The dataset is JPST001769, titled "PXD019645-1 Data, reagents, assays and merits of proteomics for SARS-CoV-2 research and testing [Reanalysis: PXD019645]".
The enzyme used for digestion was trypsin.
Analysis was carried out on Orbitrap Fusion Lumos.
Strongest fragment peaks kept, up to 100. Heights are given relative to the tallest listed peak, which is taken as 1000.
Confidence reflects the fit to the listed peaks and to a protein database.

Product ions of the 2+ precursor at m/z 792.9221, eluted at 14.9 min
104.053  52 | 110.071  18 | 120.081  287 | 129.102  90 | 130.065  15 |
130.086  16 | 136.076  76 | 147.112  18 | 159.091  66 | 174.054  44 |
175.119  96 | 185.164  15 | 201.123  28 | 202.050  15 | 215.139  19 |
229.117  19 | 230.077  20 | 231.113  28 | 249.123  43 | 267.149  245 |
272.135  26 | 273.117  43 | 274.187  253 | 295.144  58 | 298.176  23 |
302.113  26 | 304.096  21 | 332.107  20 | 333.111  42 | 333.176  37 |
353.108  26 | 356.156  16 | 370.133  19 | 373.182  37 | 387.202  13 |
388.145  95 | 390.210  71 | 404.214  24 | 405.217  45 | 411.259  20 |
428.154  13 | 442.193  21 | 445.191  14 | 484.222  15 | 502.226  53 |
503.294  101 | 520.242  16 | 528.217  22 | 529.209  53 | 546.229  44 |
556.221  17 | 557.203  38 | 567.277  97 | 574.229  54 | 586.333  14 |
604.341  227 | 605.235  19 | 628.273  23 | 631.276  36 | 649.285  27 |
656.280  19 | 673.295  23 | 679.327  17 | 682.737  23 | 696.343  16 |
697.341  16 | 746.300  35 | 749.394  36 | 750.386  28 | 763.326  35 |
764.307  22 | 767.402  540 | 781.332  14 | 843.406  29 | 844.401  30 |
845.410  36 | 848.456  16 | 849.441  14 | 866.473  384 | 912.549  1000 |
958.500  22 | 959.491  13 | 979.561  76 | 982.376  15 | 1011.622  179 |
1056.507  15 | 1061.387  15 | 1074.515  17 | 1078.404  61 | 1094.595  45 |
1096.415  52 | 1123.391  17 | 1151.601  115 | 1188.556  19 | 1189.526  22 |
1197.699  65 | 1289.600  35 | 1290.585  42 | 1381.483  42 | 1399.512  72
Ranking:
1) TGNDWVPVTIIDVR: 90%
Modifications: none
Chemical formula: C71H113N19O22
Calculated mass: 1583.8308 Da
Intensity explained: 32%
Backbone bonds with an ion: 6 of 13
Precursor neutral mass: 1583.830 Da
Order taken from the database: T1-N3, P7-D12
Assigned peaks:
159.09  immonium W
175.12  y1
273.12  b3
274.19  y2
298.18  internal PVT
370.13  b4-H2O
388.15  b4
411.26  internal PVTI
546.23  a5
556.22  b5-H2O
557.20  b5-NH3
574.23  b5
673.30  b6
912.55  y8
1011.62  y9
1197.70  y10